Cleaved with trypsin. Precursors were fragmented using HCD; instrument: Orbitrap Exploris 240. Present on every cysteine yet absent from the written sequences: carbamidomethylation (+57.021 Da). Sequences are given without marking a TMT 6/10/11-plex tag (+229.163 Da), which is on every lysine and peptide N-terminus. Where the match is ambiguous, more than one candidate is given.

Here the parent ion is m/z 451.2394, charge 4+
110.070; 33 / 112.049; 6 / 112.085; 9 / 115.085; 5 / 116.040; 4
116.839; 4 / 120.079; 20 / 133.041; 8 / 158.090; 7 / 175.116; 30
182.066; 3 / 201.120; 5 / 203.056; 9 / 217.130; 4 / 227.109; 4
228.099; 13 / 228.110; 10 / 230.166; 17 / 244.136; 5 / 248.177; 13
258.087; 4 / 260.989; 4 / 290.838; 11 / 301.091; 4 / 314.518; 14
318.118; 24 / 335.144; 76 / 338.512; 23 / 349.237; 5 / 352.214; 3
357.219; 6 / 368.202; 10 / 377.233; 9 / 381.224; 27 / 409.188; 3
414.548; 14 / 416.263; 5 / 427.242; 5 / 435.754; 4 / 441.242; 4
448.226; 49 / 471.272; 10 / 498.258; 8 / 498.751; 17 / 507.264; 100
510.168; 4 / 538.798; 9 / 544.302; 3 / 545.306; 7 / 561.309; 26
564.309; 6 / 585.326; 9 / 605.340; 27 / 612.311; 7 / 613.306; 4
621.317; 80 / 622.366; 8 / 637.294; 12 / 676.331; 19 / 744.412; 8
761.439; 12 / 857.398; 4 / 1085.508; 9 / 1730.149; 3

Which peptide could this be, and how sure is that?
- FLN(deam)RHDLDLICR, probability 0.98

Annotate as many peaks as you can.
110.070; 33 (immonium H) / 112.049; 6 (?) / 112.085; 9 (immonium R-NH3) / 115.085; 5 (?) / 116.040; 4 (?)
116.839; 4 (?) / 120.079; 20 (immonium F) / 133.041; 8 (immonium C(cam)) / 158.090; 7 (y1-NH3) / 175.116; 30 (y1)
182.066; 3 (?) / 201.120; 5 (?) / 203.056; 9 (?) / 217.130; 4 (?) / 227.109; 4 (?)
228.099; 13 (?) / 228.110; 10 (?) / 230.166; 17 (tag ion) / 244.136; 5 (?) / 248.177; 13 (?)
258.087; 4 (?) / 260.989; 4 (?) / 290.838; 11 (?) / 301.091; 4 (?) / 314.518; 14 (?)
318.118; 24 (y2-NH3) / 335.144; 76 (y2) / 338.512; 23 (b6+++) / 349.237; 5 (a1) / 352.214; 3 (?)
357.219; 6 (?) / 368.202; 10 (?) / 377.233; 9 (b1) / 381.224; 27 (b4++) / 409.188; 3 (int. N(deam)RH)
414.548; 14 (b8+++) / 416.263; 5 (?) / 427.242; 5 (?) / 435.754; 4 (?) / 441.242; 4 (b5-NH3++)
448.226; 49 (y3) / 471.272; 10 (?) / 498.258; 8 (b6-H2O++) / 498.751; 17 (b6-NH3++) / 507.264; 100 (b6++)
510.168; 4 (?) / 538.798; 9 (?) / 544.302; 3 (?) / 545.306; 7 (?) / 561.309; 26 (y4)
564.309; 6 (?) / 585.326; 9 (?) / 605.340; 27 (b3) / 612.311; 7 (b8-H2O++) / 613.306; 4 (?)
621.317; 80 (b8++) / 622.366; 8 (?) / 637.294; 12 (?) / 676.331; 19 (y5) / 744.412; 8 (b4-NH3)
761.439; 12 (b4) / 857.398; 4 (?) / 1085.508; 9 (?) / 1730.149; 3 (?)